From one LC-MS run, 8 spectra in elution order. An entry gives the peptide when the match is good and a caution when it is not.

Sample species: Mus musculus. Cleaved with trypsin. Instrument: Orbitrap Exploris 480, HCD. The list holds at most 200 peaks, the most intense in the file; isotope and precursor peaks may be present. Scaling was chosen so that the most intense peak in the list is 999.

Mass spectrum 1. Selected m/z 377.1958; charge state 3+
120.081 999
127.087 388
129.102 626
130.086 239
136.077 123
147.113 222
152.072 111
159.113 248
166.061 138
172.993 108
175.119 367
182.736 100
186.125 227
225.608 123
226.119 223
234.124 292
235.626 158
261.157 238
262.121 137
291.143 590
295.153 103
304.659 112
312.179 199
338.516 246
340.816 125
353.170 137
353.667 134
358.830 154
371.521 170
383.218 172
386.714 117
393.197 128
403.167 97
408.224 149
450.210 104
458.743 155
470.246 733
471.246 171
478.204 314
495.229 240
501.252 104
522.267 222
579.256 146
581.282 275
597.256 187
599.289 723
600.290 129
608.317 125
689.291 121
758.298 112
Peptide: KDNHLNFNK
Reliability: firm, 99%
Assignments: imm(F) (120.081), y1-18 (129.102), b4-17 (478.204), b4 (495.229), y1-17 (130.086), y2 (261.157), b2-18 (226.119), y1 (147.113), y4 (522.267), precursor-17(3+) (371.521), y3 (408.224), b6-17(2+) (353.170), b5 (608.317), y6(2+) (386.714), b5(2+) (304.659), y8(2+) (501.252)

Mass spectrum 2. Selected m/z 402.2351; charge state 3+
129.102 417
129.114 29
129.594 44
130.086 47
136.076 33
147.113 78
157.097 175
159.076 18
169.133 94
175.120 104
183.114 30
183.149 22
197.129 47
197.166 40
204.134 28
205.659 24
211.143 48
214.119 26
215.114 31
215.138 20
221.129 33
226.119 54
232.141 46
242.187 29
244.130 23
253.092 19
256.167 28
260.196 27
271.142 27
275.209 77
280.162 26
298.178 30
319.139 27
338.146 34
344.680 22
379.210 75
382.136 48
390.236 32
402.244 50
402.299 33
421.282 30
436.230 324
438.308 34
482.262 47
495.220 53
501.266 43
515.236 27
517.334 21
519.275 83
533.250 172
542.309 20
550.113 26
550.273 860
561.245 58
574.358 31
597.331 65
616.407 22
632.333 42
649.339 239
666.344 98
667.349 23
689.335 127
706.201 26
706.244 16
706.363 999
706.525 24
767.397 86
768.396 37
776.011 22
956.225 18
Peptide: KLPVTFEDKK
Reliability: good, 90%
Assignments: y1-18 (129.102), y5 (666.344), y6 (767.397), y4 (519.275), y1 (147.113), y2 (275.209), b4-17(2+) (211.143), y8(2+) (482.262), y1-17 (130.086), y2-17(2+) (129.594), y4-18 (501.266), y6+i (768.396), b4 (438.308), y3 (390.236), b4-17 (421.282), b2 (242.187), y5+i (667.349)
Probable co-eluting peptide: VGVNGFGR [z=2] - b2 (157.097), y1 (175.120), y2 (232.141), b3 (256.167), y3 (379.210), y4 (436.230), y5 (550.273), y6 (649.339), y7 (706.363)

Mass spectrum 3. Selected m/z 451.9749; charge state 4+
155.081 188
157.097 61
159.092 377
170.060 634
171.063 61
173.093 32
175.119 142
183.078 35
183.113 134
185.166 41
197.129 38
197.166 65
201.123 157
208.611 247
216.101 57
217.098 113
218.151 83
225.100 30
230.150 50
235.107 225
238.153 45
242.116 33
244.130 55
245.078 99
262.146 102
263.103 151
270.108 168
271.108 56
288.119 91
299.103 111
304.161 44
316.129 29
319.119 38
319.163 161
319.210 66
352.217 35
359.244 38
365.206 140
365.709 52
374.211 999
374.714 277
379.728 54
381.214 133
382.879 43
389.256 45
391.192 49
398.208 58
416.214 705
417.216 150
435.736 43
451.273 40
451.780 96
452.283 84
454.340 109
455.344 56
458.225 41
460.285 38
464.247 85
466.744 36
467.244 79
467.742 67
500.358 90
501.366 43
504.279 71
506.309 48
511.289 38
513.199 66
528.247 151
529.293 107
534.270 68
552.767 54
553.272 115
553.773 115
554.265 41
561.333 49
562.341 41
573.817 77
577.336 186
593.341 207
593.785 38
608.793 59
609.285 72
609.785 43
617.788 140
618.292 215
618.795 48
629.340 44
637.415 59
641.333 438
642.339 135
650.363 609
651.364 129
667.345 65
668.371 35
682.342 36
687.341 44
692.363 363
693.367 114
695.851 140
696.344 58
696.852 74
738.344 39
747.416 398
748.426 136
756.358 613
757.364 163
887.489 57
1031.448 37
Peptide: WEVDEMKETKLPGDK
Reliability: firm, 99%
Assignments: y4 (416.214), imm(W) (159.092), y4(2+) (208.611), y3 (319.163), y4+i (417.216), y12(2+) (695.851), y5 (529.293), y2 (262.146), y10(2+) (573.817), y4-18 (398.208), y8 (887.489), y2-18 (244.130), y7(2+) (379.728), y11-18(2+) (629.340), y12-17(2+) (687.341), y8-17(2+) (435.736), y10(3+) (382.879), y5-18 (511.289), b2 (316.129)

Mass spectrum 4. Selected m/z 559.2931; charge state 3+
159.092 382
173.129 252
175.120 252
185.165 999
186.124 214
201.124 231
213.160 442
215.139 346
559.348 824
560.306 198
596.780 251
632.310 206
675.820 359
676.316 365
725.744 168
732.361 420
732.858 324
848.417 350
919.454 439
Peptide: LVISASWAKDDDISR
Reliability: firm, 99%
Assignments: a2 (185.165), b2 (213.160), y8 (919.454), y13(2+) (732.361), imm(W) (159.092), y12(2+)+i (676.316), y12(2+) (675.820), y7 (848.417), y13(2+)+i (732.858), y1 (175.120), internal IS-28 (173.129), y10(2+) (596.780), internal IS (201.124), y11(2+) (632.310)

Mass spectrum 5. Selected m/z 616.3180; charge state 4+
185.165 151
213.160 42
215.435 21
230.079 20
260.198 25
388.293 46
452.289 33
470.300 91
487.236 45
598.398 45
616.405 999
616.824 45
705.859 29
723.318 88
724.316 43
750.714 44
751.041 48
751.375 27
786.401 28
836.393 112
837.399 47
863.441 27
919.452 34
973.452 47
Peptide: LVNDLAHQLAISDVHLSMENSR
Reliability: tentative, 60%
Could also be: something else - tentative, 40%
Assignments: a2 (185.165), y7 (836.393), y6 (723.318), y8 (973.452), y7+i (837.399), y8(2+) (487.236), y20(3+) (750.714), y6+i (724.316), b2 (213.160), y14(2+) (786.401), internal ND (230.079)

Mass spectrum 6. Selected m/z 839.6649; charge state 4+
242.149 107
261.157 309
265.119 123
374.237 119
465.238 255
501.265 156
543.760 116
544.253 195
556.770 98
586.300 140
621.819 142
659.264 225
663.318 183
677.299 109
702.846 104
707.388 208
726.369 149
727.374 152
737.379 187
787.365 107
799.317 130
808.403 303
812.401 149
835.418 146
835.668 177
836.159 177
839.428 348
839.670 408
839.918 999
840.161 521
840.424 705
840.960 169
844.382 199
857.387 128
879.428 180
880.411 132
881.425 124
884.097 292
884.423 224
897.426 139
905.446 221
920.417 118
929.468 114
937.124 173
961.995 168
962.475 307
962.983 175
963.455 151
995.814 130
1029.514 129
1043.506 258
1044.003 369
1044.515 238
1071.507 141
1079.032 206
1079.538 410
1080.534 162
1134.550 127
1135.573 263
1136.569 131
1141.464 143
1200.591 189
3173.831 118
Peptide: DREEEKGIELAYLQQLHSQHEDWFINK
Reliability: good, 90%
Assignments: precursor(4+)+i (839.918), y17(2+)+i (1079.538), precursor(4+) (839.670), y16(2+)+i (1044.003), y2 (261.157), y18(2+) (1135.573), y16(2+) (1043.506), b5 (659.264), y14(2+) (905.446), y5 (707.388), y17(2+) (1079.032), b7 (844.382), precursor-17(4+)+i (835.668), y15(2+) (961.995), precursor-17(4+) (835.418), y8-17 (1071.507), b19(2+) (1134.550), y3 (374.237), b9(2+) (543.760), b6 (787.365)

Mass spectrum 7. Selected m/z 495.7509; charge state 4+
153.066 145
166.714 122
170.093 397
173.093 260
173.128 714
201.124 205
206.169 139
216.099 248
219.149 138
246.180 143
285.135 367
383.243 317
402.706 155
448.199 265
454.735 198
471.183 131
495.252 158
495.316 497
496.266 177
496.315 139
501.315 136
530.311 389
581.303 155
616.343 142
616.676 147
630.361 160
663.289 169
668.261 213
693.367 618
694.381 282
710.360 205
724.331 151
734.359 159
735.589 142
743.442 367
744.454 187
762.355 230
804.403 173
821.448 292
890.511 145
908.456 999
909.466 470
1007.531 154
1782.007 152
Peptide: NMFHATVATVSQYFHVK
Reliability: good, 90%
Assignments: y7 (908.456), y5 (693.367), y7+i (909.466), y4 (530.311), y3 (383.243), internal YFH (448.199), y7(2+) (454.735), y6-17 (804.403), y10-18(2+) (581.303), y6-17(2+) (402.706), y8 (1007.531), y2 (246.180)

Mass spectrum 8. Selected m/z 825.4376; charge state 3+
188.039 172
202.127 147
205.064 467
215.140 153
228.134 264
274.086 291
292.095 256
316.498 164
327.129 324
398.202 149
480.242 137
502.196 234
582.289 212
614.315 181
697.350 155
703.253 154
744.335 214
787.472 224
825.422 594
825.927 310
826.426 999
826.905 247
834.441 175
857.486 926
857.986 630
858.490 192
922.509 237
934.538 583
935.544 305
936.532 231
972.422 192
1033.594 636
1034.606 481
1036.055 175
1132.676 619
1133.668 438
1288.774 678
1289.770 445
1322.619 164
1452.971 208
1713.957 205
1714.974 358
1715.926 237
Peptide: GM[+15.9949]SLNLEPDNVGVVVFGNDKLIK
Reliability: good, 90%
Assignments: y16(2+) (857.486), y12 (1288.774), y9 (1033.594), y16(2+)+i (857.986), y10 (1132.676), y8 (934.538), y9+i (1034.606), b2 (205.064), y12+i (1289.770), y16+i (1714.974), internal PDN (327.129), y8+i (935.544), b3-18 (274.086), internal LN (228.134), b3 (292.095), b5-17 (502.196), y7 (787.472), b7-17 (744.335), internal PDNVGV (582.289), y16 (1713.957), y16(2+)+2i (858.490), b7-64 (697.350)